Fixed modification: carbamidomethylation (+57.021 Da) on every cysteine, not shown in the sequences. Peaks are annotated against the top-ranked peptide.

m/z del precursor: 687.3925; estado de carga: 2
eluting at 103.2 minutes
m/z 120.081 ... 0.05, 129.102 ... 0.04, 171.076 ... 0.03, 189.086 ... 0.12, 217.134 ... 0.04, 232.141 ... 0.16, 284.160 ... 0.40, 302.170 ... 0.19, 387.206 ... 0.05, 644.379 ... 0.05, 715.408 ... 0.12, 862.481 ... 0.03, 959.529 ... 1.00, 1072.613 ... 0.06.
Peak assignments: y(2) +GR at 232.141, y(7) at 715.408, y(8) +F at 862.481, y(9) +P at 959.529, y(10) +I at 1072.613, b(2) +TS at 189.086, b(3) +I at 302.170, b(2)-H2O at 171.076, b(3)-H2O at 284.160, imm F at 120.081
Shortlist:
  TSIIPFAAILDGR [99%]
Error: -0.7 ppm; Share of listed intensity explained: 93%; Backbone bonds with an ion: 6 of 12; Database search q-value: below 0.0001; Source protein: 15-cis-zeta-carotene isomerase (A0A097PQ02); Residues: 235-247; Protein's organism: Solanum lycopersicum

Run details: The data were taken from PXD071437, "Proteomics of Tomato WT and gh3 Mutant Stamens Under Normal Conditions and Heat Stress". Organism(s): Solanum lycopersicum. Sample conditions: strain: Micro-Tom; material: stamens from 10 mm floral buds. The proteins had been digested by trypsin. Acquired on Q Exactive.